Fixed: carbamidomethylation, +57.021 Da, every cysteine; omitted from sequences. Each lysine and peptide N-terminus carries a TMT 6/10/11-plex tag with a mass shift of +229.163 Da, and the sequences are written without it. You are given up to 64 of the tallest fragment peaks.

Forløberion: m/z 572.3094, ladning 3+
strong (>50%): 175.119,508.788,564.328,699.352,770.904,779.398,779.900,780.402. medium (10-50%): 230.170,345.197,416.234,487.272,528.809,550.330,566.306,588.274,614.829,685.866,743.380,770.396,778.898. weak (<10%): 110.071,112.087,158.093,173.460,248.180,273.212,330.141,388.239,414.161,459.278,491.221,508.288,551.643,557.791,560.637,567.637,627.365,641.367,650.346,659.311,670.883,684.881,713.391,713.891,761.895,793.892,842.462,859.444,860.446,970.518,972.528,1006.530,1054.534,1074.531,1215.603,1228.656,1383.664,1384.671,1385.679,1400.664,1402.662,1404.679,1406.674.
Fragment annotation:
175.119	y1+
491.221	y5+
588.274	y6+
659.311	y7+
508.788	y8++
566.306	y9++
1228.656	y10+
614.829	y10++
650.346	y11++
685.866	y12++
345.197	b1+
416.234	b2+
487.272	b3+
699.352	b5+
528.809	b6++
564.328	b7++
641.367	b9++
684.881	b10++
713.391	b11++
770.904	b12++
158.093	y1-NH3+
330.141	y3-NH3+
557.791	y9-NH3++
761.895	b12-H2O++
388.239	a2+
459.278	a3+
414.161	int. PGSGD
112.087	immonium R-NH3
230.170	whole tag
713.891	b11++ isotope
Interpretation: N(deam)AAPDKAPGSGDR (very strong, 99%)
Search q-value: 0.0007
Protein match: A-kinase anchor protein 3 (AKAP3, O75969)
Residues: 189-201
Species: Homo sapiens
Measured neutral mass: 1713.906 Da
Residues the ladder does not order: none

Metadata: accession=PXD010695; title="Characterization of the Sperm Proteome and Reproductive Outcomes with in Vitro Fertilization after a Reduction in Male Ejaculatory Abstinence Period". Sample: Homo sapiens. Sample conditions: material: sperm from semen; clinical group: normal. Digestion: trypsin. Acquisition: HCD on Orbitrap Fusion.